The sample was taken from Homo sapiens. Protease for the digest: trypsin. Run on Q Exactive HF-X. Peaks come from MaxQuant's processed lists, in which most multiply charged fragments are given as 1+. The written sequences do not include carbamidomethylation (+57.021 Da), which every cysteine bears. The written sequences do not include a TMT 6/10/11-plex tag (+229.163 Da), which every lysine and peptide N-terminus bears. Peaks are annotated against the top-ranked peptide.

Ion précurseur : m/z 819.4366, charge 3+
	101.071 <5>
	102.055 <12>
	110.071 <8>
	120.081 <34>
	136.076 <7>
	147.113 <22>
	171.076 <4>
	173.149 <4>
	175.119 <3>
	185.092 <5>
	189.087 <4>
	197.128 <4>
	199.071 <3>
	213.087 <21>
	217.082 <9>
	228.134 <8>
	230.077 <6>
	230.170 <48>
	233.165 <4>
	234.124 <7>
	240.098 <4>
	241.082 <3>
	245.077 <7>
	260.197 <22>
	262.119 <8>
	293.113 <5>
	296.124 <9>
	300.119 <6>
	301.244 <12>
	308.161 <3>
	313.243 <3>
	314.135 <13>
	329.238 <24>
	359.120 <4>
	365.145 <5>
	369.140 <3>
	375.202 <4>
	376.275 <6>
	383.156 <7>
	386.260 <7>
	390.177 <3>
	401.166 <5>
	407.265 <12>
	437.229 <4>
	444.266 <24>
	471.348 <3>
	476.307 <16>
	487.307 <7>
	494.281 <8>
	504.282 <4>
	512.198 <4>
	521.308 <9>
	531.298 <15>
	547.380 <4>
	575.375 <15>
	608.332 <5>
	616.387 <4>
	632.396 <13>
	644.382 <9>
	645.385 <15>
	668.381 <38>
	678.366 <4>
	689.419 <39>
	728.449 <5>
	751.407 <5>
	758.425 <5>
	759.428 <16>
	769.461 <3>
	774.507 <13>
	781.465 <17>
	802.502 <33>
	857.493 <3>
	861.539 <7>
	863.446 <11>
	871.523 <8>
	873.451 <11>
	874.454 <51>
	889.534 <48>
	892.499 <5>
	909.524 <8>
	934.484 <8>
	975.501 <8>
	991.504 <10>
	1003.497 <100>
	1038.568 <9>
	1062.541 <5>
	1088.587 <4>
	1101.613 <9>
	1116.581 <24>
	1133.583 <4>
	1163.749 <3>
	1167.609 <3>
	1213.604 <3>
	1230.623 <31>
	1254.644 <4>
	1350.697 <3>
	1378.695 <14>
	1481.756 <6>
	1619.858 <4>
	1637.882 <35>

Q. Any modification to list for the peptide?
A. None to report.

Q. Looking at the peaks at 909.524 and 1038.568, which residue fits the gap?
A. They sit 129.044 apart, and that matches glutamate (E) (residue mass 129.043).

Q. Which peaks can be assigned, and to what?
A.
mz,ion
668.381,y3
781.465,y4
909.524,y5
1038.568,y6
1167.609,y7
1254.644,y8
329.238,b1
476.307,b2
575.375,b3
632.396,b4
689.419,b5
802.502,b6
889.534,b7
1101.613,b9
293.113,y2-H2O
892.499,y5-NH3
871.523,b7-H2O
301.244,a1
547.380,a3
774.507,a6
861.539,a7
228.134,int GGL
296.124,int PDT-H2O
300.119,int SPD
314.135,int PDT
401.166,int SPDT
728.449,int EQIK
101.071,imm. Q
102.055,imm. E
120.081,imm. F
136.076,imm. Y
230.170,tag ion

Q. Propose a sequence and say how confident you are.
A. VFVGGLSPDTSEEQIKEY
Estimated confidence: 0.99